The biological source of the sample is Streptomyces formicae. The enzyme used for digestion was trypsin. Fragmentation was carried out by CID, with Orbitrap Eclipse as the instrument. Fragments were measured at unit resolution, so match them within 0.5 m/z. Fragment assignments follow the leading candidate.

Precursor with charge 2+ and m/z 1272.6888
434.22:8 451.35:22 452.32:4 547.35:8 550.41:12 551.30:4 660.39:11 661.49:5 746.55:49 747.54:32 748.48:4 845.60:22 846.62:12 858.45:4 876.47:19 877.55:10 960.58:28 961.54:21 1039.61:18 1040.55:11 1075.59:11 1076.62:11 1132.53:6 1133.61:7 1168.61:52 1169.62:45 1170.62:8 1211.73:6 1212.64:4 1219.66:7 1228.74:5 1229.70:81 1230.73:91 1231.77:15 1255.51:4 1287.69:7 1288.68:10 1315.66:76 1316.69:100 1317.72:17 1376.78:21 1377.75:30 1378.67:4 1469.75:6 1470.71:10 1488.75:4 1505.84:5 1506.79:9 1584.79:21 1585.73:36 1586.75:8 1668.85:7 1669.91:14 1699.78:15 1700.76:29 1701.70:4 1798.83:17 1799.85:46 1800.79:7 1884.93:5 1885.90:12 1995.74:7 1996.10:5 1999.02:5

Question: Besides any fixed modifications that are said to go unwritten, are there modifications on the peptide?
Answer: Yes, the following: a TMTpro tag on the N-terminus and a TMTpro tag on K17.

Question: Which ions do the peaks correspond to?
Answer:
mz,ion
451.35,y1
550.41,y2
746.55,y4
845.60,y5
960.58,y6
1075.59,y7
1132.53,y8
1229.70,y9
1376.78,y10
1505.84,y11
1668.85,y12
1884.93,y14
434.22,b1
547.35,b2
660.39,b3
876.47,b5
1039.61,b6
1168.61,b7
1315.66,b8
1469.75,b10
1584.79,b11
1699.78,b12
1798.83,b13
1211.73,y9-H2O
1488.75,y11-NH3
858.45,b5-H2O
1287.69,a8
452.32,y1 13C
551.30,y2 13C
661.49,b3 13C
846.62,y5 13C
877.55,b5 13C
961.54,y6 13C
1040.55,b6 13C
1169.62,b7 13C

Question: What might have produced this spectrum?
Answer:
1) (+304.21)-ELLSEYEFPGDDVPVVK(+304.21) | 0.99

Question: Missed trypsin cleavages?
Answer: It has none.

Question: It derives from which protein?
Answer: Elongation factor Tu (tuf, A0A291QDM5), residues 158 to 174.

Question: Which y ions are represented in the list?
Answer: y1, y2, y4, y5, y6, y7, y8, y9, y10, y11, y12 and y14.